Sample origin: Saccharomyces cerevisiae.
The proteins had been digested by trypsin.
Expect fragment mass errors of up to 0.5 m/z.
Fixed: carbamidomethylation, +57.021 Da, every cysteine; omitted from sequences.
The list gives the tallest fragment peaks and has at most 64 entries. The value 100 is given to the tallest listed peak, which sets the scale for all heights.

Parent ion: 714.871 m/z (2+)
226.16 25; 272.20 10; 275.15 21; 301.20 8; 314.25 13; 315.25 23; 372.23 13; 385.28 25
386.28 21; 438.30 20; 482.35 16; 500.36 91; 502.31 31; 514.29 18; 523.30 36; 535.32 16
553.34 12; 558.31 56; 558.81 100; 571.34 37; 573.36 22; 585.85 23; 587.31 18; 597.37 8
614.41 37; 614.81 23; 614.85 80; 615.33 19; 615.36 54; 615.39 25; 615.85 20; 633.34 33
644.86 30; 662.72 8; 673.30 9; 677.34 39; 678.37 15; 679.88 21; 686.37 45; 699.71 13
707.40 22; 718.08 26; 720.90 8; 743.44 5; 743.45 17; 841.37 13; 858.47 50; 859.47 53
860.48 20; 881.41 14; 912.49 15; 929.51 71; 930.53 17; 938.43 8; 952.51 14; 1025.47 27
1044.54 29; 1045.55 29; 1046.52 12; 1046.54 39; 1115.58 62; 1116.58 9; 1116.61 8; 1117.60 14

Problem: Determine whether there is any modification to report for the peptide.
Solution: No, none to report.

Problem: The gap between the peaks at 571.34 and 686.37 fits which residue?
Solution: The peaks are 115.03 apart, matching aspartate (D) with residue mass 115.03.

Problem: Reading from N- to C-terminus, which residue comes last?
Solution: Lysine (K)

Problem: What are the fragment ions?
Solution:
- y2, 275.15
- b3, 314.25
- y6 2+, 372.23
- b4, 385.28
- y4-H2O or b5-H2O, 482.35
- y4 or b5, 500.36
- b6-H2O, 553.34
- y10 2+, 558.31
- b6, 571.34
- y5-NH3, 597.37
- y5, 614.41
- y11 2+, 614.85
- b7, 686.37
- y6, 743.45
- y7, 858.47
- y8-NH3 or b9-NH3, 912.49
- y8, 929.51
- y8 isotope, 930.53
- y9, 1044.54
- y10, 1115.58
- y10 isotope, 1116.58

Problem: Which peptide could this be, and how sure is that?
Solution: SIIADADENPQKK [confident]

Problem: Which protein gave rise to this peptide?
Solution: Dehydrodolichyl diphosphate synthase complex subunit NUS1 (NUS1, Q12063), residues 60 to 72.

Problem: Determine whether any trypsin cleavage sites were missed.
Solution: 1, on the C-terminal side of K12.

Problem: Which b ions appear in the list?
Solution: b3, b4, b6 and b7.